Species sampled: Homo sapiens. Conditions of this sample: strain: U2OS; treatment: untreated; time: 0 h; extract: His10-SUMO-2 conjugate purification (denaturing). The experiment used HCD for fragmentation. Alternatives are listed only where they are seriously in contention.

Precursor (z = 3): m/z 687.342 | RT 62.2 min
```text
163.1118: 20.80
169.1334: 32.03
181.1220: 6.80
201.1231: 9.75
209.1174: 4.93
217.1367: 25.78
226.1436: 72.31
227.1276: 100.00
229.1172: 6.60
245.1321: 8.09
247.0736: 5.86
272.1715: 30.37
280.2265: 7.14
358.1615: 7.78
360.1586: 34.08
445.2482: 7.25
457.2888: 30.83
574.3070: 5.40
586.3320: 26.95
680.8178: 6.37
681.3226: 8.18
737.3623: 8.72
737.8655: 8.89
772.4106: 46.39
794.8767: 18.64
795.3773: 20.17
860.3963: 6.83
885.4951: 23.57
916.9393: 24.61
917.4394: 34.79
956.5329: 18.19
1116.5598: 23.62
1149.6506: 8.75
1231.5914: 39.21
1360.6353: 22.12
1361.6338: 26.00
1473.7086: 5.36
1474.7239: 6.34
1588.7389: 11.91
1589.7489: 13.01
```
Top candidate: VKLMDLEDC[Carbamidomethyl]ALWEGKPR - 0.90
Formula: C90H146N24O27S2
Monoisotopic mass: 2059.0231 Da
Source protein: MAX gene-associated protein (MGA, Q8IWI9)
Position in protein: 993-1009
Observed mass: 2059.004 Da
Order taken from the database: V1-K2, G14-K15, P16-R17
What each peak is:
272.1715	y2
457.2888	y4
586.3320	y5
772.4106	y6
885.4951	y7
956.5329	y8
1116.5598	y9
1231.5914	y10
1360.6353	y11
680.8178	y11++
1473.7086	y12
737.3623	y12++
1588.7389	y13
794.8767	y13++
860.3963	y14++
916.9393	y15++
737.8655	b12++
201.1231	internal DL-CO
217.1367	internal LM-CO
229.1172	internal DL
245.1321	internal LM
247.0736	internal MD
358.1615	internal DLE
360.1586	internal LMD
681.3226	y11++ isotope
795.3773	y13++ isotope
917.4394	y15++ isotope
1361.6338	y11 isotope
1474.7239	y12 isotope
1589.7489	y13 isotope